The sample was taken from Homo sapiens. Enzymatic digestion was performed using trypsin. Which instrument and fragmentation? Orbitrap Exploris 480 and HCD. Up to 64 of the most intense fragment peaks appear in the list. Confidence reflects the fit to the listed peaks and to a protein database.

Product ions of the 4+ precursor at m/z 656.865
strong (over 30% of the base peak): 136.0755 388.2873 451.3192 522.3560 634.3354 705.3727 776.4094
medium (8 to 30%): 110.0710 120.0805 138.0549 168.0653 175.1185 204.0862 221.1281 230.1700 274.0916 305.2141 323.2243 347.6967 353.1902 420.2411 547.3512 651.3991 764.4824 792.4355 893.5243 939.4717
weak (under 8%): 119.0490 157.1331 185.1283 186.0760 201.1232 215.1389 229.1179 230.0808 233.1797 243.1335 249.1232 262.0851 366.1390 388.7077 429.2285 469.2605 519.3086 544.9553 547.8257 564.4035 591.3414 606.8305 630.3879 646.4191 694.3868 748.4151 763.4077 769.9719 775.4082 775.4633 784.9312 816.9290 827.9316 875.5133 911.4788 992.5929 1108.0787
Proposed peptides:
  (tmtpro)-DVDAAYM(ox)NK(tmtpro)VELEAK(tmtpro) (prob. 0.99)
Precursor neutral mass: 2623.431 Da
Peak assignments:
776.41  b5
136.08  immonium Y
451.32  y1
705.37  b4
522.36  y2
634.34  b3
305.21  intact tag
651.40  y3
939.47  b6
764.48  y4
893.52  y5
547.35  int NK(tmtpro)
420.24  b1
748.42  a5
694.39  int M(ox)NK(tmtpro)
992.59  y6
229.12  int VE
816.93  b9^2
215.14  int EL-28
775.46  int NK(tmtpro)VE
769.97  y8^2
243.13  int EL
262.09  int M(ox)N
911.48  a6
646.42  int NK(tmtpro)V
519.31  b2
201.12  int VE-28
875.51  y5-18